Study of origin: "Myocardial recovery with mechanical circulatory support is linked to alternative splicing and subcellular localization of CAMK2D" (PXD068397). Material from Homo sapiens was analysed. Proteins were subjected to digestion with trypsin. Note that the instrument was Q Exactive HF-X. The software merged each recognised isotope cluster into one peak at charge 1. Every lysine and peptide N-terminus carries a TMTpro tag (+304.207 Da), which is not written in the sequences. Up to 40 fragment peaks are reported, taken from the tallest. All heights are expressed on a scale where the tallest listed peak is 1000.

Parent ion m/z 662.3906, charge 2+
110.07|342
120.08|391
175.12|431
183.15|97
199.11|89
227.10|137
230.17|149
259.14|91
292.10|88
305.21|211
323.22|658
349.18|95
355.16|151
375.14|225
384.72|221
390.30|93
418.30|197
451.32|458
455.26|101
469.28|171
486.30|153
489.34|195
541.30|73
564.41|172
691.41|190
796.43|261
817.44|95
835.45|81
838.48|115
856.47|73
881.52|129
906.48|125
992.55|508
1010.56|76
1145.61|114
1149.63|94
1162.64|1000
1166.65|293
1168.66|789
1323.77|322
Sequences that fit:
- LAW(+15.99)FPLTR: high, 90%
Formula: C58[13C]7H99N13[15N]2O14; Calculated monoisotopic mass: 1322.7671 Da; Error: -0.4 ppm; Share of listed intensity explained: 31%; Bond coverage: 5 of 7; Species: Homo sapiens; Measured neutral mass: 1322.767 Da; Order not shown by the fragments: P5-T7
Interpreted peaks: immonium F 120.08, y1 175.12, y2-NH3 259.14, intact tag 305.21, a1 390.30, b1 418.30, y4-NH3 469.28, y4 486.30, b2 489.34, b3 691.41, y6-H2O 817.44, y6 835.45, b4 838.48, y7 906.48, prec 1323.77